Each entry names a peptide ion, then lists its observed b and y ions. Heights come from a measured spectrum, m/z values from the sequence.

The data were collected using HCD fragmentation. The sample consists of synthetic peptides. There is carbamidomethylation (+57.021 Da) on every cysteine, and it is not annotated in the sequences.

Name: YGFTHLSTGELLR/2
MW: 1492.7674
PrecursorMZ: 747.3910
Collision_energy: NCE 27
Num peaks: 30
175.119 12 y1
221.092 6 b2
288.203 3 y2
368.160 8 b3
401.287 9 y3
469.208 6 b4
513.291 45 y9++
530.330 1 y4
547.251 1 b10++
563.814 37 y10++
587.351 12 y5
603.793 1 b11++
606.267 28 b5
637.349 20 y11++
660.335 1 b12++
665.859 22 y12++
688.399 16 y6
719.351 41 b6
775.431 100 y7
806.383 7 b7
888.515 61 y8
907.431 3 b8
964.452 1 b9
1025.574 31 y9
1093.495 5 b10
1126.621 10 y10
1206.579 3 b11
1273.690 1 y11
1319.663 4 b12
1330.711 1 y12

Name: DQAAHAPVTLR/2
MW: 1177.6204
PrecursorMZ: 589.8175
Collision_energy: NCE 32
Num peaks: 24
175.119 14 y1
244.093 50 b2
288.203 2 y2
293.190 1 y5++
315.130 50 b3
328.708 1 y6++
386.167 10 b4
389.251 4 y3
397.238 39 y7++
432.756 17 y8++
468.275 21 y9++
488.319 1 y4
523.226 22 b5
532.304 12 y10++
585.372 100 y5
594.263 23 b6
656.409 79 y6
691.316 1 b7
790.384 2 b8
793.468 69 y7
864.505 26 y8
891.432 2 b9
935.542 23 y9
1004.516 1 b10

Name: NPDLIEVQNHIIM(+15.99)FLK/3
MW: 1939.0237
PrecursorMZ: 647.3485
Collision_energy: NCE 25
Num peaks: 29
147.113 5 y1
212.103 23 b2
260.197 2 y2
327.130 8 b3
407.265 2 y3
440.214 17 b4
459.267 2 y7++
516.289 5 y8++
553.298 5 b5
554.301 3 y4
580.318 21 y9++
629.852 32 y10++
637.330 1 b11++
667.385 9 y5
682.341 3 b6
694.374 100 y11++
750.916 79 y12++
767.390 3 b13++
780.469 5 y6
781.409 1 b7
807.458 47 y13++
840.924 1 b14++
864.971 40 y14++
913.498 5 y15++
917.528 3 y7
1031.571 2 y8
1159.629 2 y9
1258.698 1 y10
1387.740 1 y11

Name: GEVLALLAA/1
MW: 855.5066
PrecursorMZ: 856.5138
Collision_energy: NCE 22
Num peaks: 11
274.176 1 y3
286.140 3 b3
387.260 4 y4
399.224 5 b4
458.297 3 y5
470.261 25 b5
571.381 2 y6
583.345 86 b6
670.450 1 y7
696.429 100 b7
767.466 98 b8

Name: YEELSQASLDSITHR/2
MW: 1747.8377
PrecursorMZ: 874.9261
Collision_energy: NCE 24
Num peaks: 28
175.119 22 y1
293.113 36 b2
312.178 13 y2
413.226 56 y3
422.156 68 b3
526.310 5 y4
535.240 28 b4
607.810 14 y11++
613.342 45 y5
622.272 13 b5
664.352 34 y12++
728.369 35 y6
728.873 58 y13++
750.330 14 b6
793.394 17 y14++
821.368 39 b7
841.453 31 y7
908.400 8 b8
928.485 100 y8
999.522 80 y9
1021.484 5 b9
1127.580 55 y10
1136.511 15 b10
1214.612 86 y11
1327.696 14 y12
1336.627 6 b12
1456.739 10 y13
1574.733 9 b14

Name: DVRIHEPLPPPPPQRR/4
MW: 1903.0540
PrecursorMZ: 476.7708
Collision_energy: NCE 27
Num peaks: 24
175.119 4 y1
215.103 2 b2
283.168 2 y7+++
311.177 10 b5++
315.519 33 y8+++
327.196 2 y5++
353.198 1 b9+++
371.204 1 b3
375.698 21 b6++
385.565 5 y10+++
424.225 29 b7++
472.775 100 y8++
480.767 23 b8++
484.288 1 b4
529.317 4 y9++
556.331 1 y4
563.994 1 y14+++
577.843 28 y10++
621.347 10 b5
642.365 1 y11++
653.384 1 y5
750.389 14 b6
847.490 1 y7
960.526 3 b8

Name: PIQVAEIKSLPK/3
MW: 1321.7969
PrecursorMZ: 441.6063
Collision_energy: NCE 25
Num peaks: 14
147.113 29 y1
211.144 42 b2
244.166 35 y2
339.203 22 b3
343.234 58 y6++
443.274 15 y8++
444.282 19 y4
492.808 19 y9++
509.308 12 b5
556.837 100 y10++
572.377 13 y5
613.379 64 y11++
638.351 37 b6
885.540 21 y8

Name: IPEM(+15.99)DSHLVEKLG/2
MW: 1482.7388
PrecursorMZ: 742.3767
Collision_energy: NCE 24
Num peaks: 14
211.144 3 b2
317.218 12 y3
446.261 14 y4
519.750 4 b9++
545.329 5 y5
584.271 14 b10++
648.319 82 b11++
685.835 64 y12++
704.861 100 b12++
826.340 6 b7
939.424 6 b8
1038.492 14 b9
1167.535 14 b10
1273.609 5 y11

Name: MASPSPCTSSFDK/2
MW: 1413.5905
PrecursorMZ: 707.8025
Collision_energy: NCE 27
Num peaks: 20
147.113 4 y1
203.085 28 b2
262.140 2 y2
290.117 33 b3
409.208 1 y3
471.205 57 y8++
474.202 3 b5
496.240 5 y4
514.721 20 y9++
563.248 100 y10++
583.272 5 y5
606.764 94 y11++
642.282 1 y12++
684.320 7 y6
844.351 5 y7
941.403 76 y8
1028.435 25 y9
1125.488 73 y10
1212.520 29 y11
1283.557 8 y12